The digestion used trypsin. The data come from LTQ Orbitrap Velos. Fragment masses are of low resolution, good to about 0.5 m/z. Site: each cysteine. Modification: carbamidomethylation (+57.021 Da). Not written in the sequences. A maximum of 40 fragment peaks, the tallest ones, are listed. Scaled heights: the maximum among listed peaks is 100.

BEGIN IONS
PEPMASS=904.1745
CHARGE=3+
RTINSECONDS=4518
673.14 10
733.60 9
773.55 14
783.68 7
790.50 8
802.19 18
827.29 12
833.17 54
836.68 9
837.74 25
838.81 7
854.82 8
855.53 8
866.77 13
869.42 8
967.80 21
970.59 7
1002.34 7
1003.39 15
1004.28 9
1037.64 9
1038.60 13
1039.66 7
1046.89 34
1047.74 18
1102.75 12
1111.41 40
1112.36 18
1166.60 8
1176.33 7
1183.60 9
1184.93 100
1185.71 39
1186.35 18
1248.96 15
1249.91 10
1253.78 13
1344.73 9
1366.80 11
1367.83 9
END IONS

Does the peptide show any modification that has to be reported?
The answer is no.

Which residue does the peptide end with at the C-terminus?
R, that is, arginine.

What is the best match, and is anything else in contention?
ITKFESAFLAHVLSQHQALLSTIR [99%]

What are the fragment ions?
673.14  b_12^2
733.60  y_13^2
773.55  y_7
790.50  y_21^3
802.19  y_14^2
833.17  y_22^3
837.74  y_15^2
866.77  y_23^3
967.80  y_17^2
1003.39  y_18^2
1037.64  b_9
1038.60  y_9
1039.66  y_9 isotope
1046.89  y_19^2
1111.41  y_20^2
1166.60  y_10
1184.93  y_21^2
1248.96  y_22^2
1253.78  y_11
1344.73  b_12
1366.80  y_12
1367.83  y_12 isotope

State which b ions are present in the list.
b9 and b12.

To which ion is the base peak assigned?
m/z 1184.93 corresponds to y_21^2, i.e. the last 21 residues (FESAFLAHVLSQHQALLSTIR), charge 2+.

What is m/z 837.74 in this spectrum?
The signal at m/z 837.74 corresponds to y_15^2, namely the last 15 residues (AHVLSQHQALLSTIR), charge 2+.

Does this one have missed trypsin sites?
1, after K3.